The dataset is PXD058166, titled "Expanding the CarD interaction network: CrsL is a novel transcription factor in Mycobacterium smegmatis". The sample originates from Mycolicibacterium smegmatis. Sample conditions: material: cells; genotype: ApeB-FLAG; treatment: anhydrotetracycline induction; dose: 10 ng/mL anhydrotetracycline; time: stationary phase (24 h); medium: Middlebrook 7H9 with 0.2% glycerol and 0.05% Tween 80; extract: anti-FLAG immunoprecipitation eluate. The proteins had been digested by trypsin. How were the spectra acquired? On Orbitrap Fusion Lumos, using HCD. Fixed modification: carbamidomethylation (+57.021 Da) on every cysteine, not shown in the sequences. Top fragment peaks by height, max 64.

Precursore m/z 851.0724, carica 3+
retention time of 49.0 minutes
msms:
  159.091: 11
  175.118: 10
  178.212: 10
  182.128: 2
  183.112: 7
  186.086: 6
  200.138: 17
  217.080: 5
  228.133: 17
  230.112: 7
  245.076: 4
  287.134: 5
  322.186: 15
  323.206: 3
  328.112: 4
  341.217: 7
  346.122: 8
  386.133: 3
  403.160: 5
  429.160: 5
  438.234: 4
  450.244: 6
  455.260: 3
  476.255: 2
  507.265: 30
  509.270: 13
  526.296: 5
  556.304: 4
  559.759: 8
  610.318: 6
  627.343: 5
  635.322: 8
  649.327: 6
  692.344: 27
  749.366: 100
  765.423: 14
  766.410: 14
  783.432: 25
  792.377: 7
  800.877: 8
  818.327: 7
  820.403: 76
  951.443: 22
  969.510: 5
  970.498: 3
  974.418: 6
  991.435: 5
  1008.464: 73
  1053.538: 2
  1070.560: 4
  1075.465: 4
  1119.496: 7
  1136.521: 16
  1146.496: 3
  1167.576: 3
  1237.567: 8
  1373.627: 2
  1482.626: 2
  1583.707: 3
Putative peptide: QVINATGVWTDETQGMAGGQGQFR, probability 0.99
PTMs: none; Formula: C108H167N33O37S; Precursor error: +1.3 ppm; Intensity explained: 87%; Cleavages seen: 20 of 23; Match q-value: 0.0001
Interpreted peaks:
159.091 → immonium W
175.118 → y1
186.086 → int(NA)
200.138 → a2
217.080 → int(TD)
228.133 → b2
230.112 → int(TQ)
245.076 → int(DE)
287.134 → int(NAT)
322.186 → y2
323.206 → b3-H2O
328.112 → int(TDE-H2O)
341.217 → b3
346.122 → int(TDE)
403.160 → int(WTD)
438.234 → b4-NH3
450.244 → y3
455.260 → b4
507.265 → y4
509.270 → b5-NH3
526.296 → b5
610.318 → b6-NH3
627.343 → b6
635.322 → y5
692.344 → y6
749.366 → y7
765.423 → b8-H2O
766.410 → b8-NH3
783.432 → b8
820.403 → y8
951.443 → y9
969.510 → b9
991.435 → y10-NH3
1008.464 → y10
1053.538 → b10-NH3
1070.560 → b10
1119.496 → y11-NH3
1136.521 → y11
1167.576 → b11-H2O
1237.567 → y12